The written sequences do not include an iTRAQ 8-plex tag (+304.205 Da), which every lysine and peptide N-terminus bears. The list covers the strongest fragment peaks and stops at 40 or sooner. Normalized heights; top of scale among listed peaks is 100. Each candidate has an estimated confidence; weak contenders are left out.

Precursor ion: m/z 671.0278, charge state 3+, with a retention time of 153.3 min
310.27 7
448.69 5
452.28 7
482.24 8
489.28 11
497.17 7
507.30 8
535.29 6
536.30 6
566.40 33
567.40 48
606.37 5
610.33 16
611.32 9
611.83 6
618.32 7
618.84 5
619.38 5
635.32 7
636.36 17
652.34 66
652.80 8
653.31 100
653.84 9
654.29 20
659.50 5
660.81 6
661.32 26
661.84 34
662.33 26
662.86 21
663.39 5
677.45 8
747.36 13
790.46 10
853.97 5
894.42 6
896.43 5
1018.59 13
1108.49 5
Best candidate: AMVALIDVFHQYSGR, 0.99
Elemental formula: C84[13C]7H143N24[15N]O24S | Bond coverage: 10 of 14 | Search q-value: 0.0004 | From protein: Protein S100-B (S100B, P04271) | Residues: 7-21 | Species: Homo sapiens
Interpreted peaks: y4 = 482.24 | b2-H2O = 489.28 | y8(2+) = 497.17 | b2 = 507.30 | b3 = 606.37 | y5 = 610.33 | b4 = 677.45 | y6 = 747.36 | b5 = 790.46 | y7 = 894.42 | b7 = 1018.59 | y9 = 1108.49

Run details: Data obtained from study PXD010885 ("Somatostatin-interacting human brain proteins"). The sample is from Homo sapiens. Sample conditions: material: brain frontal lobe extract; clinical group: non-dementia postmortem; extract: streptavidin affinity capture eluate with biotinylated somatostatin peptide baits; mixed baits: SST28, SST14, SST14Δ7–10 control. The digesting enzyme was trypsin. Instrument = Orbitrap Fusion ETD; fragmentation = CID. The fragment scans are low resolution (about ±0.5 m/z).